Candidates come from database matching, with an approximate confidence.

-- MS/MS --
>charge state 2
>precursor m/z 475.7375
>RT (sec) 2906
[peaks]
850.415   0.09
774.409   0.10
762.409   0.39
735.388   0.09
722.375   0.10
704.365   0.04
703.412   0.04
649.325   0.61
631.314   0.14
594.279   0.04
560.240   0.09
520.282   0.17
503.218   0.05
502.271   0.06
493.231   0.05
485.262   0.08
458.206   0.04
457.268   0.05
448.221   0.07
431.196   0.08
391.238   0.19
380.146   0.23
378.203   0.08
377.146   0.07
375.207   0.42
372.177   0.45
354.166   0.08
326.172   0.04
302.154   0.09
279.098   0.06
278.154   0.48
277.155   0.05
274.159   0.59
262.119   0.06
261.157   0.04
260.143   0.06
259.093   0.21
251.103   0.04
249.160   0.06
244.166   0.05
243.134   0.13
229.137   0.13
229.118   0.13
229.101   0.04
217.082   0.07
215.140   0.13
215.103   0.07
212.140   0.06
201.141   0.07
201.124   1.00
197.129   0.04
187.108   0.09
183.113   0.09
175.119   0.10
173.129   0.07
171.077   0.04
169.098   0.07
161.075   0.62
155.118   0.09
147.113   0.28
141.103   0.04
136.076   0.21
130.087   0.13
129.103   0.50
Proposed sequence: [Carbamidomethyl]-MLEEIMK
Confidence in the match: 85%
Close rivals: none found
Modifications: carbamidomethylation on the N-terminus; Calculated mass: 949.4613 Da; Precursor error: -0.9 ppm; Share of listed intensity explained: 52%; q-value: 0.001; Source protein: Fibrinogen gamma chain (FGG, P02679); Protein's organism: Homo sapiens; Measured neutral mass: 949.460 Da; Residues the ladder does not order: none
Peaks accounted for: 161.075 a1; 649.325 y5; 274.159 a2; 129.103 y1-18; 278.154 y2; 372.177 internal-LEE; 762.409 y6; 147.113 y1; 391.238 y3; 520.282 y4; 631.314 y5-18; 130.087 y1-17; 302.154 b2; 560.240 b4; 485.262 internal-LEEI; 354.166 internal-LEE-18; 431.196 b3; 502.271 y4-18; 260.143 y2-18; 503.218 internal-EEIM

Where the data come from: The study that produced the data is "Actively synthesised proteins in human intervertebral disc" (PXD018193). Source organism: Homo sapiens. Sample details: material: nucleus pulposus; treatment: ex vivo explant culture with heavy arginine and lysine in hypoxia (1% oxygen); time: 7 days; medium: arginine- and lysine-free alpha-MEM with 10% dialysed FBS, Arg6 and Lys4. Protein cleavage by trypsin. Precursors were fragmented using HCD; instrument: Orbitrap Fusion Lumos.